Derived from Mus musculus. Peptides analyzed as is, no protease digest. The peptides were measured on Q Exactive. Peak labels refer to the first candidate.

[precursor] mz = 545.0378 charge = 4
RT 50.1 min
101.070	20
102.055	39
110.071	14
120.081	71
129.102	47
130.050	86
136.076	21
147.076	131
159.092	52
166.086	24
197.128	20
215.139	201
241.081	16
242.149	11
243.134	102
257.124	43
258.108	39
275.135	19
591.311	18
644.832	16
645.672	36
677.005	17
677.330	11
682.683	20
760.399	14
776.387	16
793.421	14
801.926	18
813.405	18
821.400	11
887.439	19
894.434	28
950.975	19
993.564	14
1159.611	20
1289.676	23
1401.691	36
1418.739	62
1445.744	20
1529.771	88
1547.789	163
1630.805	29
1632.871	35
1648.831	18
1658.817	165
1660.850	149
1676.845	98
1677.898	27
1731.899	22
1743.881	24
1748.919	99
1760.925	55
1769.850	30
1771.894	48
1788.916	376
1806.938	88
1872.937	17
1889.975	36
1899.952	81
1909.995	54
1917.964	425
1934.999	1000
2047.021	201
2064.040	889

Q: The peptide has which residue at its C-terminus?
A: Q, glutamine.

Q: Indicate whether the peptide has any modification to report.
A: None.

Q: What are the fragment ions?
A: y1 147.076 | y2 275.135 | y6 776.387 | y9 1159.611 | y13 1445.744 | y15 1748.919 | y16 1934.999 | y16(3+) 645.672 | y17 2064.040 | b2 243.134 | y1-17 130.050 | y2-18 257.124 | y2-17 258.108 | y15-17 1731.899 | y16-17 1917.964 | y17-17 2047.021 | b15-18 1771.894 | a2 215.139 | internal LQ 242.149 | immonium Q 101.070 | immonium E 102.055 | immonium F 120.081 | immonium W 159.092

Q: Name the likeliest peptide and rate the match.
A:
#1 IEWFRAGSALNRMKELQQ (confidence 99%)

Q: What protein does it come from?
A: Aconitate hydratase, mitochondrial (Aco2, Q99KI0), residues 763 to 780.

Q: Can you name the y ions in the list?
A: y1, y2, y6, y9, y13, y15, y16 and y17.

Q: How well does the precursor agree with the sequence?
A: Theoretical m/z 545.0376; mass error +0.4 ppm.